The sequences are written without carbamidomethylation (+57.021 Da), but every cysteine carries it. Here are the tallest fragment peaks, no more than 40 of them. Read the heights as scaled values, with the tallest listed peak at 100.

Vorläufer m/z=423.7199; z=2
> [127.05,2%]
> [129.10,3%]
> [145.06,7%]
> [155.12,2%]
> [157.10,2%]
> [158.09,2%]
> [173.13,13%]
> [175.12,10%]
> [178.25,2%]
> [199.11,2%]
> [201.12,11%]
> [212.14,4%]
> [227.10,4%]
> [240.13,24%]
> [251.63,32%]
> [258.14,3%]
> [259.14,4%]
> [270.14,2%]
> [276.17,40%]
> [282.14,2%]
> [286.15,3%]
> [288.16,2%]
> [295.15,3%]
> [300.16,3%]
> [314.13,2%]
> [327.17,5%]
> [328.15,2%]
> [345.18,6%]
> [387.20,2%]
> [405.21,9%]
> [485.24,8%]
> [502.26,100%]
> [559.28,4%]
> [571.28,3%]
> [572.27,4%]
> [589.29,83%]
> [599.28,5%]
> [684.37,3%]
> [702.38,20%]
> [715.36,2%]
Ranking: {"GSLSPETR": "99%"}
Modified residues: none; Formula: C34H59N11O14; Error: +1.1 ppm; Backbone bonds with an ion: 6 of 7; Observed mass: 845.425 Da; Order not shown by the fragments: G1-S2
Fragment ions:
175.12 → y1
276.17 → y2
405.21 → y3
502.26 → y4
251.63 → y4(2+)
589.29 → y5
295.15 → y5(2+)
702.38 → y6
145.06 → b2
258.14 → b3
345.18 → b4
158.09 → y1-NH3
259.14 → y2-NH3
387.20 → y3-H2O
485.24 → y4-NH3
572.27 → y5-NH3
286.15 → y5-H2O(2+)
684.37 → y6-H2O
127.05 → b2-H2O
240.13 → b3-H2O
327.17 → b4-H2O
173.13 → internal-SL-CO
199.11 → internal-PE-CO
201.12 → internal-SL
227.10 → internal-PE
270.14 → internal-SLS-H2O
288.16 → internal-SLS
314.13 → internal-SPE
328.15 → internal-PET

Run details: The biological material was derived from Moorella thermoacetica ATCC 39073. Sample conditions: strain: ATCC 39073. The proteins underwent trypsin digestion. Spectra were acquired by HCD fragmentation; the instrument was Orbitrap Fusion Lumos.